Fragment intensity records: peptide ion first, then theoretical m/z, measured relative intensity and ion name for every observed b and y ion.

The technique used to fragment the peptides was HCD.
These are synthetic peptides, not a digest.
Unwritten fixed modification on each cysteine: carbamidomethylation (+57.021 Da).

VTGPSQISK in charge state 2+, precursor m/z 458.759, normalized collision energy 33
147.113 14 y1
201.123 29 b2
234.145 14 y2
330.190 36 y6++
347.229 12 y3
358.701 9 y7++
409.224 5 y8++
475.287 5 y4
562.320 16 y5
570.288 4 b6
659.372 34 y6
716.394 100 y7
817.441 57 y8

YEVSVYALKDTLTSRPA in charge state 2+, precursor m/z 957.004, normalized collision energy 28
187.108 15 y2
293.113 75 b2
343.209 9 y3
392.182 36 b3
430.241 16 y4
479.214 30 b4
494.775 2 y9++
531.289 27 y5
551.317 2 y10++
578.282 18 b5
586.835 6 y11++
644.373 12 y6
668.367 46 y12++
717.901 27 y13++
741.345 10 b6
745.420 44 y7
761.417 72 y14++
810.951 88 y15++
812.383 10 b7
860.447 88 y8
863.954 96 b15++
875.473 16 y16++
912.481 5 b16++
925.467 10 b8
988.542 98 y9
1053.562 4 b9
1101.626 71 y10
1168.589 19 b10
1172.663 77 y11
1269.636 5 b11
1335.727 100 y12
1382.720 5 b12
1434.795 14 y13
1521.827 20 y14
1620.896 6 y15

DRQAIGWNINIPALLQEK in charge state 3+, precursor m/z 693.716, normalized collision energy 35
147.113 4 y1
259.153 1 y4++
272.135 3 b2
276.155 6 y2
321.172 1 b6++
399.740 43 y7++
404.214 16 y3
414.212 6 b7++
456.282 1 y8++
471.231 30 b4
471.233 30 b8++
517.298 16 y4
527.775 16 b9++
584.315 36 b5
584.797 4 b10++
630.382 15 y5
641.337 36 b6
641.339 36 b11++
701.419 12 y6
798.472 100 y7
827.416 16 b7
911.556 6 y8
941.459 36 b8
1025.599 12 y9
1054.543 6 b9
1138.683 2 y10
1168.586 13 b10
1252.726 1 y11
1281.670 3 b11

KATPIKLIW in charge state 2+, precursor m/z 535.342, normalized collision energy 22
200.139 27 b2
205.097 83 y1
301.187 41 b3
318.181 29 y2
376.755 13 b7++
385.252 2 y6++
431.265 4 y3
433.297 100 b8++
435.776 7 y7++
511.324 12 b5
559.360 8 y4
639.419 16 b6
672.444 1 y5
752.503 24 b7
769.497 48 y6
865.587 68 b8
870.545 36 y7
941.582 37 y8

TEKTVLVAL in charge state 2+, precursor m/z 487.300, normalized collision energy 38
132.102 100 y1
203.139 71 y2
231.098 10 b2
302.207 1 y3
336.700 2 b6++
359.193 12 b3
460.240 14 b4
559.309 20 b5
672.393 33 b6
771.461 6 b7
842.498 1 b8

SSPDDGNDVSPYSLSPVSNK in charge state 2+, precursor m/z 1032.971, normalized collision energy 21
147.113 3 y1
175.071 1 b2
261.156 4 y2
348.188 14 y3
387.151 1 b4
447.256 1 y4
502.178 8 b5
544.309 34 y5
559.199 1 b6
631.341 28 y6
673.242 4 b7
744.425 5 y7
782.386 1 y15++
788.269 8 b8
831.457 14 y8
839.900 2 y16++
887.338 21 b9
945.939 100 y18++
974.370 18 b10
989.455 2 y19++
994.520 2 y9
1071.422 1 b11
1091.573 42 y10
1178.605 42 y11
1234.486 5 b12
1277.674 7 y12
1321.518 2 b13
1392.701 4 y13
1434.602 6 b14
1506.743 2 y14
1521.634 8 b15
1563.765 6 y15
1678.792 2 y16
1717.755 3 b17
1793.819 1 y17
1890.872 1 y18
1918.830 1 b19

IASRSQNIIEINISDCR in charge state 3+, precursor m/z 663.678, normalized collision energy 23
175.119 2 y1
185.128 5 b2
335.150 20 y2
379.201 23 b7++
382.671 6 y6++
435.743 70 b8++
439.213 14 y7++
450.177 13 y3
492.285 28 b9++
503.735 5 y8++
537.209 91 y4
556.807 100 b10++
560.277 6 y9++
613.349 22 b11++
643.352 5 b6
650.293 43 y5
670.370 43 b12++
726.912 29 b13++
757.395 30 b7
764.336 81 y6
770.428 4 b14++
870.479 57 b8
877.420 38 y7
902.952 8 y15++
938.471 4 y16++
983.563 25 b9
1006.462 59 y8
1112.606 42 b10
1119.546 21 y9
1225.690 6 b11
1339.733 3 b12